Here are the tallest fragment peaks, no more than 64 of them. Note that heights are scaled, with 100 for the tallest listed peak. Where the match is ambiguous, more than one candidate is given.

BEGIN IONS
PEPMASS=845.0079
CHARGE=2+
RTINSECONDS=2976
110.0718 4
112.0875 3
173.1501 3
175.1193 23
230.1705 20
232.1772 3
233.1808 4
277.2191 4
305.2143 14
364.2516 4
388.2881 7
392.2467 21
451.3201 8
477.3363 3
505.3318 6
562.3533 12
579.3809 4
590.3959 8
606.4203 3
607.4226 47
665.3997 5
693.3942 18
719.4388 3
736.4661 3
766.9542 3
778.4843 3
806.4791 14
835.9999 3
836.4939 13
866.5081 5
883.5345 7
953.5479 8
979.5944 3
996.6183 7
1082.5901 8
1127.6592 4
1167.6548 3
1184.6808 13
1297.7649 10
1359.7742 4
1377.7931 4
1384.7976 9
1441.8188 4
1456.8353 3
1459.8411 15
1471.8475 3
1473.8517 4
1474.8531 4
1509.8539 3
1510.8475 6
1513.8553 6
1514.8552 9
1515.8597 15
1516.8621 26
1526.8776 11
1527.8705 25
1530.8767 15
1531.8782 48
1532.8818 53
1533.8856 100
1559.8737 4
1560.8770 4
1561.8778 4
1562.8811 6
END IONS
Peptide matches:
1. (tmtpro)-SLGMIFEK(tmtpro)R, very high
Mods: a TMTpro tag on the N-terminus and a TMTpro tag on K8; Monoisotopic mass: 1687.9940 Da; Mass error: +4.3 ppm; Intensity explained: 38%; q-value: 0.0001; From protein: Ornithine transcarbamylase, mitochondrial (Otc, P11725); Observed mass: 1688.001 Da; Stretches of unproven order: none
Interpreted peaks: 112.0875 [imm. R-17]; 175.1193 [y1]; 305.2143 [intact tag]; 364.2516 [a1]; 392.2467 [b1]; 477.3363 [a2]; 505.3318 [b2]; 562.3533 [b3]; 590.3959 [y2-17]; 607.4226 [y2]; 665.3997 [a4]; 693.3942 [b4]; 719.4388 [y3-17]; 736.4661 [y3]; 778.4843 [a5]; 806.4791 [b5]; 835.9999 [precursor-18^2]; 836.4939 [precursor-17^2]; 866.5081 [y4-17]; 883.5345 [y4]; 953.5479 [b6]; 979.5944 [y5-17]; 996.6183 [y5]; 1082.5901 [b7]; 1127.6592 [y6]; 1167.6548 [y7-17]; 1184.6808 [y7]; 1297.7649 [y8]

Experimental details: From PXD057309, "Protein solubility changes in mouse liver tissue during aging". In terms of species, the sample is from Mus musculus. Sample conditions: run type: fraction series; material: liver; fraction: 15. Peptides were generated by digestion with trypsin. Which instrument and fragmentation? Orbitrap Exploris 480 and HCD.